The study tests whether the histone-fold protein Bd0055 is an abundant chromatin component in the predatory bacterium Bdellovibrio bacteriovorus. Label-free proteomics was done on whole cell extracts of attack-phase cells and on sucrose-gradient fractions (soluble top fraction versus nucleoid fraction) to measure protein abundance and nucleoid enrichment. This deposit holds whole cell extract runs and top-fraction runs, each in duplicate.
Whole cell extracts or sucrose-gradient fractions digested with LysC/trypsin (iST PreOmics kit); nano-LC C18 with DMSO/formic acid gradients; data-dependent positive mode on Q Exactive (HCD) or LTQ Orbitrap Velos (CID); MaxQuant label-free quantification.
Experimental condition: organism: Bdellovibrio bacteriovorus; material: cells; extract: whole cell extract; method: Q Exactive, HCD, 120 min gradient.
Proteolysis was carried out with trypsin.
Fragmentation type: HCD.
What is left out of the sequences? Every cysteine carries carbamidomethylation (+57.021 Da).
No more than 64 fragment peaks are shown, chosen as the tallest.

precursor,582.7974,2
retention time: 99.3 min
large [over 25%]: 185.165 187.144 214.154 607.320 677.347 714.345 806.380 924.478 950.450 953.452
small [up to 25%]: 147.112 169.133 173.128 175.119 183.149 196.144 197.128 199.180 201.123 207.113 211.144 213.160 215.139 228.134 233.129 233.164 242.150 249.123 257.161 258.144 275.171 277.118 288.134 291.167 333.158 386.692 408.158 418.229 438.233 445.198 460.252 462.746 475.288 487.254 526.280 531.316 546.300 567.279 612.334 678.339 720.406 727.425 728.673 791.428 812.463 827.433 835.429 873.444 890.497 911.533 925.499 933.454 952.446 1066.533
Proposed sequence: TLDDIFGQQK (near certain, 99%)
Precursor error: -1.7 ppm
Share of listed intensity explained: 31%
Peak labels:
a2 187.144
y8 950.450
y5 607.320
b2 215.139
y4 460.252
b2-H2O 197.128
y6 720.406
y1 147.112
y2 275.171
y2-NH3 258.144
y2-H2O 257.161
y7 835.429
b4 445.198
FGQ internal 333.158
Another precursor seems to contribute: ASFEAGASLVTVHALSGK, 3+, precursor 582.31. Ions: y3 291.167, y5 475.288, y8 812.463, y9 911.533